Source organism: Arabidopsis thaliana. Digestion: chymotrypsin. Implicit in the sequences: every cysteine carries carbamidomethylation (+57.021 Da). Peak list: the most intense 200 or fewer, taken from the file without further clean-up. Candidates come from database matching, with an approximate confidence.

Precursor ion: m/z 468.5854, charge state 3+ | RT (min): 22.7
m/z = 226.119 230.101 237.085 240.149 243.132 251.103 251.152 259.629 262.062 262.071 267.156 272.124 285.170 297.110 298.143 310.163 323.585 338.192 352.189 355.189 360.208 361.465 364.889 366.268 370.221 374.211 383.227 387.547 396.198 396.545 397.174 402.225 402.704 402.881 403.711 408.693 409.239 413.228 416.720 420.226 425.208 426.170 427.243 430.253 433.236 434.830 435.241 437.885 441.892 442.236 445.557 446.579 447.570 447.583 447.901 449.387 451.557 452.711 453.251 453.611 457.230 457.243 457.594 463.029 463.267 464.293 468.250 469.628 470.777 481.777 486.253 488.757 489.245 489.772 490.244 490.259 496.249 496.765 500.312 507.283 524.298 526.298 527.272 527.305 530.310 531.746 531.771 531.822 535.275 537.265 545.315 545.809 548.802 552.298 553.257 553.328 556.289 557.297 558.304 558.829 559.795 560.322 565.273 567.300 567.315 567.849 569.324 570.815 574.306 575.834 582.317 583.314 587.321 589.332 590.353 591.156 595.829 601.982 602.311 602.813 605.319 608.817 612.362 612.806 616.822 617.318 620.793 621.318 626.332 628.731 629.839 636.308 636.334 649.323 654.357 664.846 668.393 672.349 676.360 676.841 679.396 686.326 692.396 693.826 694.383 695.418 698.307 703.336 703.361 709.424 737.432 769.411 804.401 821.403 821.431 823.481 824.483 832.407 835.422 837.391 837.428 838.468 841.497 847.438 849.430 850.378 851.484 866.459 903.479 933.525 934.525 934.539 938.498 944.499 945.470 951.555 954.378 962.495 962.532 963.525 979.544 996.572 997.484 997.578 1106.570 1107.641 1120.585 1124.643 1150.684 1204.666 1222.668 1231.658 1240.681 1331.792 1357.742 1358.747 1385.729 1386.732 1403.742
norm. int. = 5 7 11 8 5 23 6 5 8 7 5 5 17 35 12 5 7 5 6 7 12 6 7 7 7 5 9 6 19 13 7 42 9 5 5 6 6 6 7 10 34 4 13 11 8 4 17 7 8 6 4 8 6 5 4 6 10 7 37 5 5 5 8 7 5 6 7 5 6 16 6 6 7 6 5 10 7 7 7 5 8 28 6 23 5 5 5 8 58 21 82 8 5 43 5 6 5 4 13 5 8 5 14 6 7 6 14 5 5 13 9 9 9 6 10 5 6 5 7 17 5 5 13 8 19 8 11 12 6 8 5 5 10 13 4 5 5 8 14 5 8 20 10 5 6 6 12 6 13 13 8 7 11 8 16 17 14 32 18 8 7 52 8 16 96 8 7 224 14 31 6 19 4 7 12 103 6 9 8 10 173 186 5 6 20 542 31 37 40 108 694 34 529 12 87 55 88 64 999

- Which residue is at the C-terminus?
  That is tyrosine (Y).

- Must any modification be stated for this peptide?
  The answer is no.

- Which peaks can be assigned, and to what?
  267.16 (b2-H2O), 285.17 (b2), 297.11 (y2), 298.14 (int. PAE), 360.21 (b6-H2O++), 396.20 (b3-NH3), 413.23 (b3), 425.21 (y3), 545.32 (b9-H2O++), 545.81 (b9-NH3++), 552.30 (b4-NH3), 569.32 (b4), 629.84 (y10-NH3++), 649.32 (y5-H2O), 835.42 (y7), 838.47 (a7), 849.43 (b7-NH3), 866.46 (b7), 951.56 (a8), 962.53 (b8-NH3), 979.54 (b8), 1107.64 (b9), 1204.67 (b10-H2O), 1222.67 (b10), 1403.74 (p)

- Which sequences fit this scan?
  QRQRPAEIKDY
Match confidence: near certain

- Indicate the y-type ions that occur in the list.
  y2, y3 and y7.

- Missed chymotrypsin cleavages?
  No missed cleavages.

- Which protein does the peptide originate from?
  Keratin, type I cytoskeletal 14 (KRT14, P02533, Homo sapiens), residues 152 to 162.

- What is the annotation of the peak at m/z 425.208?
  m/z 425.208 is due to y3, that is, the last 3 residues (KDY), charge 1+.